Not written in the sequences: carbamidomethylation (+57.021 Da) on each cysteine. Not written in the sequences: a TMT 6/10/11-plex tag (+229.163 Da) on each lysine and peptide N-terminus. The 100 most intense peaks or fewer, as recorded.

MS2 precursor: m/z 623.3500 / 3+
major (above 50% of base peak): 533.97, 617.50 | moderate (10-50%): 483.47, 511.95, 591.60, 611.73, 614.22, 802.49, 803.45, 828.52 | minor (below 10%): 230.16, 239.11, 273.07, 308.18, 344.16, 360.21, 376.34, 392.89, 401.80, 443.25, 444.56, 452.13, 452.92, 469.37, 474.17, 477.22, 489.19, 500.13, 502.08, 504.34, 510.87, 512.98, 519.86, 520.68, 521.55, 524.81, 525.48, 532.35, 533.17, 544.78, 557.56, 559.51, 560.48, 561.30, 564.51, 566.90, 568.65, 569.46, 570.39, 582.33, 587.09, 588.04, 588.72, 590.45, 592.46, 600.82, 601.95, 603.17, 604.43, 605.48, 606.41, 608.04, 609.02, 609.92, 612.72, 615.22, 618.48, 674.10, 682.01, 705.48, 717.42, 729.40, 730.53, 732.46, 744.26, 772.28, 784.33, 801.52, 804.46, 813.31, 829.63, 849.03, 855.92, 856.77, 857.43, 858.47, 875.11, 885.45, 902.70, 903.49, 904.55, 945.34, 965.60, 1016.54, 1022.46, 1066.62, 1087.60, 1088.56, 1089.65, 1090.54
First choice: GQSINVHTPNSQK
Posterior probability: 99%
Also possible: none
Molecular formula: C74[13C]8H136N22[15N]2O25 | Neutral mass: 1867.028 Da | Residues whose order the peaks leave open: G1-N5, N10-S11
Fragment ions: 376.34 = y1; 401.80 = y5^2; 483.47 = b7^2; 504.34 = y2; 511.95 = y7-18^2; 533.97 = b8^2; 582.33 = b9^2; 617.50 = p-18^3; 705.48 = y4; 729.40 = b5; 730.53 = b5 M+1; 802.49 = y5; 803.45 = y5 M+1; 828.52 = b6; 829.63 = b6 M+1; 903.49 = y6; 904.55 = y6 M+1; 965.60 = b7; 1066.62 = b8

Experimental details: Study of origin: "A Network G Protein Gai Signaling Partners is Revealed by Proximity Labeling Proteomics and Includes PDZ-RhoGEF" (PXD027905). The sample was sourced from Homo sapiens. The study used BioID2 proximity labeling in intact cells to find proteins that selectively interact with the GTP-bound (active) form of Gαi1. Biotinylated proteins from cells expressing BioID2-tagged Gαi1 constructs, including a constitutively active mutant, were compared by TMT 10-plex quantitative proteomics. All conditions are multiplexed in one pooled, fractionated sample. Enzymatic digestion was performed using trypsin. Fragmentation was carried out by CID, with Orbitrap Fusion as the instrument. MS2 resolution: low (0.5 m/z tolerance).